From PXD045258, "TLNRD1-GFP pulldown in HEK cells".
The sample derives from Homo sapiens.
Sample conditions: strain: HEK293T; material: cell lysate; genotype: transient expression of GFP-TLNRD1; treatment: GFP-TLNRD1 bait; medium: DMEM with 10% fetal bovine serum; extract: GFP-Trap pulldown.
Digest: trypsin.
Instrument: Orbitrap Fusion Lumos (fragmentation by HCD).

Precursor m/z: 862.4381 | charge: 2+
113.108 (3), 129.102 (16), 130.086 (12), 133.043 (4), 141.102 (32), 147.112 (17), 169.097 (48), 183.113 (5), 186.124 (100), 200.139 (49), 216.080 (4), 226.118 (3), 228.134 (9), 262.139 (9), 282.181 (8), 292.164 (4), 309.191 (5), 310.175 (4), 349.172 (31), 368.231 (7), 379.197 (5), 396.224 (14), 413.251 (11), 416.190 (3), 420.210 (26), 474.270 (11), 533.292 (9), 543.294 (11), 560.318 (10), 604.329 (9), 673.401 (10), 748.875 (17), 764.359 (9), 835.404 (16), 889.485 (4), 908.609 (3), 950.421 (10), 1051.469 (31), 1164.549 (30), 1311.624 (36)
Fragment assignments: 129.10 y_1-H2O, 130.09 y_1-NH3, 133.04 Imm-C(cam), 147.11 y_1, 200.14 a_2, 228.13 b_2, 262.14 y_2, 349.17 y_3, 396.22 b_3-NH3, 413.25 b_3, 420.21 y_4, 533.29 y_5, 543.29 b_4-NH3, 560.32 b_4, 604.33 y_6, 673.40 b_5, 748.88 y_13++, 764.36 y_7, 835.40 y_8, 889.49 b_7, 950.42 y_9, 1051.47 y_10, 1164.55 y_11, 1311.62 y_12
Leading candidate: NLK[Carbamidomethyl]FLTDAC[Carbamidomethyl]ALASDK (90%)
Calculated monoisotopic mass: 1722.8611 Da
Backbone bonds with an ion: 13 of 14
Protein's organism: Homo sapiens
Neutral mass: 1722.862 Da
Order taken from the database: N1-L2